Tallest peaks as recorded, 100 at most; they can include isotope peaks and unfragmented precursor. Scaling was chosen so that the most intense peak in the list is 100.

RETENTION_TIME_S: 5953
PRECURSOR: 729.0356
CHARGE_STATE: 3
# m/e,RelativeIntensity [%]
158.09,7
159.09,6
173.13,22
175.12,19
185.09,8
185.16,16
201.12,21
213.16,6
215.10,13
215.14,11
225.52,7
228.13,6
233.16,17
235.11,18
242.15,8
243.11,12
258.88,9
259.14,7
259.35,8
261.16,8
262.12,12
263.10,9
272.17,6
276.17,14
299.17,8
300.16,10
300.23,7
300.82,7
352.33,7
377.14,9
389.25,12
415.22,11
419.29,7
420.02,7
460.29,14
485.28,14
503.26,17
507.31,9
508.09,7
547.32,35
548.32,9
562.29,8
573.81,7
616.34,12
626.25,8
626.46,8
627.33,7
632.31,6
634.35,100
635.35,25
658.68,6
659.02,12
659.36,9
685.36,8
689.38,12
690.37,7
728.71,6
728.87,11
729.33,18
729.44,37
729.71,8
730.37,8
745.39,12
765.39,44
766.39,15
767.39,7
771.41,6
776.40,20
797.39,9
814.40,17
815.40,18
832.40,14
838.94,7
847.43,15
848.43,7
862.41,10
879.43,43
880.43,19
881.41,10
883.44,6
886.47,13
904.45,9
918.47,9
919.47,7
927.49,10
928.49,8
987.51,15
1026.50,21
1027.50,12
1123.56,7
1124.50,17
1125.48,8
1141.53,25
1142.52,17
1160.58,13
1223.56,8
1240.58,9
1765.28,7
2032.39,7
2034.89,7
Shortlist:
* IFNQLESIVDFNMSSALTR (confidence 99%)
Formula: C96H153N25O31S
Error: -1.6 ppm
Intensity explained: 61%
Backbone bonds with an ion: 16 of 18
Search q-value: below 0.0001
Measured neutral mass: 2184.085 Da
Stretches of unproven order: I1-F2, N3-Q4
Matched peaks:
m/z 158.09: y1-NH3
m/z 173.13: internal-SI-CO
m/z 175.12: y1
m/z 185.16: internal-IV-CO
m/z 201.12: internal-SI
m/z 213.16: internal-IV
m/z 215.10: internal-VD
m/z 215.14: internal-LT
m/z 233.16: a2
m/z 235.11: internal-DF-CO
m/z 242.15: internal-QL
m/z 243.11: internal-NQ
m/z 259.14: y2-NH3
m/z 261.16: b2
m/z 262.12: internal-FN
m/z 263.10: internal-DF
m/z 276.17: y2
m/z 377.14: internal-DFN
m/z 389.25: y3
m/z 415.22: internal-SIVD
m/z 460.29: y4
m/z 503.26: b4
m/z 547.32: y5
m/z 548.32: y5 M+1
m/z 616.34: b5
m/z 634.35: y6
m/z 635.35: y6 M+1
m/z 745.39: b6
m/z 765.39: y7
m/z 766.39: y7 M+1
m/z 814.40: b7-H2O
m/z 815.40: b7-NH3
m/z 832.40: b7
m/z 862.41: y8-NH3
m/z 879.43: y8
m/z 880.43: y8 M+1
m/z 927.49: b8-H2O
m/z 928.49: b8-H2O M+1
m/z 1026.50: y9
m/z 1027.50: y9 M+1
m/z 1124.50: y10-NH3
m/z 1141.53: y10
m/z 1142.52: y10 M+1
m/z 1223.56: y11-NH3
m/z 1240.58: y11

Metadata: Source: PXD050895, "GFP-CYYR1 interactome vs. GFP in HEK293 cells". The sample was sourced from Homo sapiens. Recorded for this sample: strain: HEK293; material: cell lysate; extract: GFP-Trap affinity pull-down. Protease: trypsin. Mass spectrometer: Q Exactive HF-X. Fragmentation method: HCD.